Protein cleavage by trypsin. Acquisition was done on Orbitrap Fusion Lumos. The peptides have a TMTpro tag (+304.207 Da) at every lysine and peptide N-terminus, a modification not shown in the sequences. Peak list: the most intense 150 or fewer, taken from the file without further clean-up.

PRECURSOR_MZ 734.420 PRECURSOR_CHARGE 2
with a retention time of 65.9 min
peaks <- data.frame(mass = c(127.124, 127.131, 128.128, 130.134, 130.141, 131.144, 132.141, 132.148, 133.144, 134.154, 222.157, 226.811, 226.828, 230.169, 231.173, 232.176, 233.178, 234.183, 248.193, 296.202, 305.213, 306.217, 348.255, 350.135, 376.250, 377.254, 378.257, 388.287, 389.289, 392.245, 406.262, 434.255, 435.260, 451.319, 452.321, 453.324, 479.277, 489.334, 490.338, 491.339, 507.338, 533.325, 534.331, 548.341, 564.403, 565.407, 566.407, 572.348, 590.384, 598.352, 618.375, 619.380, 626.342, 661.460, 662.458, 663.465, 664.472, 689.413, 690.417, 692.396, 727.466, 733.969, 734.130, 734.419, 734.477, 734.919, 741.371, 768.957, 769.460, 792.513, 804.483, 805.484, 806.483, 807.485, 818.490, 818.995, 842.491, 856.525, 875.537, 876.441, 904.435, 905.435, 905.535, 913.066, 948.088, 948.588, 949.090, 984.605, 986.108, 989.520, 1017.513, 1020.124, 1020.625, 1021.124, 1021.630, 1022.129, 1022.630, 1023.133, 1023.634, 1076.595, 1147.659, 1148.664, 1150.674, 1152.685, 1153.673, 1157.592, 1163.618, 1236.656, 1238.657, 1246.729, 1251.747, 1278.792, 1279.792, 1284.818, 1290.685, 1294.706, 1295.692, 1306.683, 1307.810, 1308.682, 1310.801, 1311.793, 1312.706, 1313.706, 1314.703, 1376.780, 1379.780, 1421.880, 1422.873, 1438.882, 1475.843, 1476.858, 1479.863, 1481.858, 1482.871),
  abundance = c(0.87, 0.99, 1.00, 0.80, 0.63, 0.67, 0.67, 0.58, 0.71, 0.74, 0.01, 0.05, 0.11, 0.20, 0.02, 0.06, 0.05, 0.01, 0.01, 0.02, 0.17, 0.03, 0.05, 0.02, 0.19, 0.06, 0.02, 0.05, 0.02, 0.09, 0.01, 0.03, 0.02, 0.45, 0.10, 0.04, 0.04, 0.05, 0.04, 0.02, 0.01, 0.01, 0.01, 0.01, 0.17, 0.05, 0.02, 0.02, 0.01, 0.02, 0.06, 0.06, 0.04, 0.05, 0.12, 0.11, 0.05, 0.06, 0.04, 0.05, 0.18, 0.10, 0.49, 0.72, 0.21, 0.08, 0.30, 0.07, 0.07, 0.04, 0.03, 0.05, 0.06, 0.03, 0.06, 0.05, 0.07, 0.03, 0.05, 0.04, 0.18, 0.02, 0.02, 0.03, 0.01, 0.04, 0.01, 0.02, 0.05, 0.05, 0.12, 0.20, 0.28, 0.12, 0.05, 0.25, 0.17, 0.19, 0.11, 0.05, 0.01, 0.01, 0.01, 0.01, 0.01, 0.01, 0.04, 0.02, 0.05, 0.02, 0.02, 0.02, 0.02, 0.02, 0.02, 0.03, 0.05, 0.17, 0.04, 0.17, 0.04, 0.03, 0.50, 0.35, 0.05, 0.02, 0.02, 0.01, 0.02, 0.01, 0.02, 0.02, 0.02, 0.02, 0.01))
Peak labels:
451.319 y1
564.403 y2
727.466 y3
842.491 y4
1076.595 y6
392.245 b1
479.277 b2
626.342 b3
741.371 b4
904.435 b5
1017.513 b6
598.352 a3
876.441 a5
989.520 a6
734.419 prec^2
350.135 int(SFD)
305.213 intact tag
127.124 tag reporter
127.131 tag reporter
128.128 tag reporter
130.134 tag reporter
130.141 tag reporter
131.144 tag reporter
132.141 tag reporter
132.148 tag reporter
133.144 tag reporter
134.154 tag reporter
306.217 intact tag 13C
452.321 y1 13C
453.324 y1 13C2
565.407 y2 13C
566.407 y2 13C2
734.919 prec^2 13C
905.435 b5 13C
Candidates:
1) SSFDYLK (high)
Modifications: only the fixed ones
Calculated monoisotopic mass: 1466.8266 Da
Explained intensity: 62%
Cleavages seen: 6 of 6
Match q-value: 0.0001
Observed mass: 1466.825 Da